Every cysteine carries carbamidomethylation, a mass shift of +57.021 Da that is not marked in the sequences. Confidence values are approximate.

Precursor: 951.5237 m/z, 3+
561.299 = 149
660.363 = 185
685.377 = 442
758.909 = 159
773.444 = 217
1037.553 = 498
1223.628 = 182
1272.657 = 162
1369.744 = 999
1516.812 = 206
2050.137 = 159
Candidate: INIKPQVDEWIFPNGNTIIVLSEGR (probable, 90%)
PTMs: none
Elemental formula: C130H206N34O38
Error: +9.1 ppm
Matched intensity: 90%
Bond coverage: 7 of 24
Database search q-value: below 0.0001
Protein match: Adenosylhomocysteinase (ahcY, A0A9R0UD78)
Position in protein: 377-401
Organism: Amycolatopsis mediterranei
Measured neutral mass: 2851.549 Da
Matched peaks:
561.299 → y5
660.363 → y6
773.444 → y7
1369.744 → y13
685.377 → y13 2+
1516.812 → y14
758.909 → y14 2+
1037.553 → b9
1223.628 → b10

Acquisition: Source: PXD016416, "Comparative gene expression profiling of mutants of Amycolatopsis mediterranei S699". Sample source (organism): Amycolatopsis mediterranei S699. Recorded for this sample: material: cells. Cleavage enzyme: trypsin. Data were collected on Q Exactive.